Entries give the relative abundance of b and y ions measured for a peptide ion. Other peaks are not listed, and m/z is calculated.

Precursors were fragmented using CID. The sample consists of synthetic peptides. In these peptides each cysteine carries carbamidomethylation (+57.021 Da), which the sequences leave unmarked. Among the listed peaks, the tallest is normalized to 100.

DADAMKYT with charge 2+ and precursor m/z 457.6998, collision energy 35
187.07, 41 b2+
283.13, 22 y2+
302.10, 43 b3+
364.67, 6 y6++
373.14, 40 b4+
398.17, 53 b7++
400.19, 5 y7++
411.22, 36 y3+
504.18, 34 b5+
542.26, 66 y4+
613.30, 56 y5+
632.27, 16 b6+
728.33, 100 y6+
795.33, 66 b7+

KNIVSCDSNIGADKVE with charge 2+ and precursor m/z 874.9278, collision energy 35
356.23, 4 b3+
375.22, 8 y3+
455.30, 12 b4+
490.25, 4 y4+
524.25, 2 y10++
542.33, 4 b5+
561.29, 3 y5+
566.28, 2 b10++
618.31, 18 y6+
630.31, 2 b12++
687.82, 3 b13++
697.32, 2 y13++
702.36, 4 b6+
731.39, 7 y7+
751.87, 8 b14++
801.40, 100 b15++
810.88, 9 y15++
817.39, 29 b7+
845.44, 4 y8+
904.42, 4 b8+
932.47, 30 y9+
1018.46, 10 b9+
1047.50, 8 y10+
1131.55, 33 b10+
1188.57, 7 b11+
1207.53, 10 y11+
1259.60, 17 b12+
1294.56, 39 y12+
1374.63, 27 b13+
1393.63, 15 y13+
1502.73, 3 b14+
1506.71, 6 y14+
1620.75, 8 y15+

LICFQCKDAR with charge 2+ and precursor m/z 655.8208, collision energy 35
227.18, 3 b2+
246.16, 69 y2+
325.16, 2 y5++
361.18, 5 y3+
387.21, 9 b3+
389.19, 1 y6++
462.72, 1 y7++
489.28, 3 y4+
533.25, 2 b8++
534.27, 9 b4+
542.74, 48 y8++
568.77, 1 b9++
599.28, 22 y9++
649.31, 12 y5+
777.37, 12 y6+
822.36, 4 b6+
924.44, 19 y7+
950.46, 3 b7+
1065.49, 100 b8+
1084.47, 21 y8+
1136.52, 3 b9+

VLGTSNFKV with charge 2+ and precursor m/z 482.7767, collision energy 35
213.16, 26 b2+
246.18, 2 y2+
270.18, 2 b3+
371.23, 3 b4+
376.70, 1 y7++
393.25, 2 y3+
424.24, 10 b8++
433.24, 6 y8++
507.29, 2 y4+
594.32, 7 y5+
695.37, 4 y6+
719.37, 4 b7+
752.39, 100 y7+
847.47, 5 b8+
865.48, 6 y8+

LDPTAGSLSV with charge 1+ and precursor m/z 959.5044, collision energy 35
462.26, 1 y5+
498.26, 7 b5+
533.29, 8 y6+
555.28, 6 b6+
642.31, 23 b7+
731.39, 69 y8+
755.39, 100 b8+
842.43, 58 b9+